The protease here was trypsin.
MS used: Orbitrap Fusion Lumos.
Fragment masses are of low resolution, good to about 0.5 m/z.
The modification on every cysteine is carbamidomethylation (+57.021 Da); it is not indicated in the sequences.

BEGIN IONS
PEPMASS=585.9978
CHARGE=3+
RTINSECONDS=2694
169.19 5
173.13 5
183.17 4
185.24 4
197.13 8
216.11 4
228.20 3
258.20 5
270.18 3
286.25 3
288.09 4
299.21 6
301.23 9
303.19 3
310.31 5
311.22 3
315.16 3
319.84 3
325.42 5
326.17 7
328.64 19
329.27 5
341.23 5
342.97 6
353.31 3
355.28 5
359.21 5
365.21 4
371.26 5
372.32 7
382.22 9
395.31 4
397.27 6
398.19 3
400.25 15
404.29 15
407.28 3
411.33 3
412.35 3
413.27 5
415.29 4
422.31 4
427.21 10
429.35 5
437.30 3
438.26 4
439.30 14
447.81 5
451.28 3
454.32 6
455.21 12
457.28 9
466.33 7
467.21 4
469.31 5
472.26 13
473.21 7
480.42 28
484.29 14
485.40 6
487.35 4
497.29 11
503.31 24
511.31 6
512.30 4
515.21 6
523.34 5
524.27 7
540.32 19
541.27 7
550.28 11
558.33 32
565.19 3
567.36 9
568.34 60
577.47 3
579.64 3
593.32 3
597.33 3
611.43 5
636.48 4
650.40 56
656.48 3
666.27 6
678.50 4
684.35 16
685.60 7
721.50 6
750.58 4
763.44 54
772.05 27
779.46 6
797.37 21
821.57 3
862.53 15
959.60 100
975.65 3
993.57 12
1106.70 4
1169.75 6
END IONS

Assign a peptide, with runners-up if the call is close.
1. ATLDWPIPVLFVTQR - high, 98%

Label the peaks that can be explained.
173.13,b2
258.20,a3
303.19,y2
382.22,y6++
404.29,y3
480.42,y8++
497.29,b9++
503.31,y4
650.40,y5
678.50,y11++
684.35,b6
763.44,y6
779.46,b7-H2O
797.37,b7
862.53,y7
959.60,y8
993.57,b9
1106.70,b10
1169.75,y10

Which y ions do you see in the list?
y2, y3, y4, y5, y6, y7, y8, y10 and y11.

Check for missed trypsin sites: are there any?
Missed sites: 0.

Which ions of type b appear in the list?
b2, b6, b7, b9 and b10.

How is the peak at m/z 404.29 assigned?
At m/z 404.29: y3, corresponding to the last 3 residues (TQR), charge 1+.